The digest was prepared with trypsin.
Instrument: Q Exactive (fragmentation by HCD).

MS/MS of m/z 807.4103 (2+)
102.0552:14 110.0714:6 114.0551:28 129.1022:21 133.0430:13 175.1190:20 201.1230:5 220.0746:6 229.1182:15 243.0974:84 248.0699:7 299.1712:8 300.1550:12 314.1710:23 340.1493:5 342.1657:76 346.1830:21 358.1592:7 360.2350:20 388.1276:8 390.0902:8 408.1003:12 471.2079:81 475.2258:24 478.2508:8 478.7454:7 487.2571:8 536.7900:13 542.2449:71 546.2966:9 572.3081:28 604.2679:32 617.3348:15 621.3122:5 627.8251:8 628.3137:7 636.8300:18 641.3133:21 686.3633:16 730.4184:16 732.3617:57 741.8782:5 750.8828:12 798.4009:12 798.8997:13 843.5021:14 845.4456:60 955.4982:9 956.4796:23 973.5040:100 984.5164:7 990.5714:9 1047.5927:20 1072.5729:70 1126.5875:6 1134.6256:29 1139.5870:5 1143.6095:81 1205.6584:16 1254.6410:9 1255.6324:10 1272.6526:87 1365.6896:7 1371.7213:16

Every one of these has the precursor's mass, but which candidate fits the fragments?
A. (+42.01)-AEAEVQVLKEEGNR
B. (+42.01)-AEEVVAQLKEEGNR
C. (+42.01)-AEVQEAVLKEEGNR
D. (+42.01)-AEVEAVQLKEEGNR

It is D, (+42.01)-AEVEAVQLKEEGNR. The counts of b and y ions that match are 15 for A, 18 for B, 15 for C and 24 for D.

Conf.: high
Interpreted peaks: 175.12 = y_1, 346.18 = y_3, 475.23 = y_4, 604.27 = y_5, 732.36 = y_6, 845.45 = y_7, 973.50 = y_8, 487.26 = y_8++, 1072.57 = y_9, 536.79 = y_9++, 1143.61 = y_10, 572.31 = y_10++, 1272.65 = y_11, 636.83 = y_11++, 1371.72 = y_12, 686.36 = y_12++, 750.88 = y_13++, 114.06 = b_1, 243.10 = b_2, 342.17 = b_3, 471.21 = b_4, 542.24 = b_5, 641.31 = b_6, 1139.59 = b_10, 955.50 = y_8-H2O, 956.48 = y_8-NH3, 478.25 = y_8-H2O++, 478.75 = y_8-NH3++, 1126.59 = y_10-NH3, 1254.64 = y_11-H2O, 1255.63 = y_11-NH3, 627.83 = y_11-H2O++, 628.31 = y_11-NH3++, 741.88 = y_13-H2O++, 314.17 = a_3, 798.40 = prec-H2O++, 798.90 = prec-NH3++, 201.12 = int EV-CO, 229.12 = int EV, 299.17 = int AVQ, 300.16 = int VEA, 340.15 = int EVE-H2O, 358.16 = int EVE, 102.06 = imm. E
Probable second peptide in the scan: C(+57.02)SC(+57.02)ASGFLLAADGKR (2+, m/z 806.88): 248.07 = b_2, 360.24 = y_3, 408.10 = b_3, 546.30 = y_5, 617.33 = y_6, 730.42 = y_7, 843.50 = y_8, 990.57 = y_9, 1047.59 = y_10, 1134.63 = y_11, 1205.66 = y_12, 1365.69 = y_13